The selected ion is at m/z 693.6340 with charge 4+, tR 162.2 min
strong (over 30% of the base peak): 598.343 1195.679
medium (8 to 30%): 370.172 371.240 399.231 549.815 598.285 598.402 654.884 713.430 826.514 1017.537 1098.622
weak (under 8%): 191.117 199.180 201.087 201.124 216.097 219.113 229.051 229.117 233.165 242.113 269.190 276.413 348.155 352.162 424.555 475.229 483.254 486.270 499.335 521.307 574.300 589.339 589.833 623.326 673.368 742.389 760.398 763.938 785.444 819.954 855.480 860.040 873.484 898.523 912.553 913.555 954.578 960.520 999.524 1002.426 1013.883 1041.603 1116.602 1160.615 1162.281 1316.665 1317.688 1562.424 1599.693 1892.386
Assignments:
ion	m/z
y3	371.240
y4	499.335
y5	598.402
y6	713.430
y7	826.514
y8	954.578
y9	1041.603
y9++	521.307
y10	1098.622
y10++	549.815
y11	1195.679
y11++	598.343
y11+++	399.231
y12++	654.884
y14++	763.938
b6	574.300
b7	673.368
b8	760.398
b9	873.484
b10	960.520
b11	1017.537
b12	1116.602
b13++	623.326
y11-H2O++	589.339
y11-NH3++	589.833
y15-NH3++	819.954
b8-H2O	742.389
b9-H2O	855.480
b11-H2O	999.524
internal AF-CO	191.117
internal EA	201.087
internal TV	201.124
internal SQ	216.097
internal AF	219.113
internal VE	229.117
internal PGS	242.113
internal EAF	348.155
internal PGSQ	370.172
internal PGSQI	483.254
internal PGSQID	598.285
Putative peptide: VKGGMTVSLSGVEAFLPGSQIDVKPVR
Estimated confidence: 99%
Mods: none
Chemical formula: C123H207N33O37S
Calculated monoisotopic mass: 2770.5051 Da
Matched intensity: 85%
From protein: 30S ribosomal protein S1 (rpsA, Q8KFN4)
Protein positions: 107-133
Taxon: Chlorobaculum tepidum
Order not fixed by the main ion series: V1-T6, A14-F15, P25-R27

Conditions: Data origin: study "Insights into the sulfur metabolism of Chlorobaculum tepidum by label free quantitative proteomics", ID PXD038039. The sample was obtained from Chlorobaculum tepidum TLS. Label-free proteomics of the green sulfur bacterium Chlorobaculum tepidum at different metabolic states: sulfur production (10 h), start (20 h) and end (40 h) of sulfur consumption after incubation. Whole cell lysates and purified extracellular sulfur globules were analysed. Sample details: material: whole cell lysate; time: 20 hours post incubation. The peptides come from proteins digested with trypsin. Ions fragmented via HCD.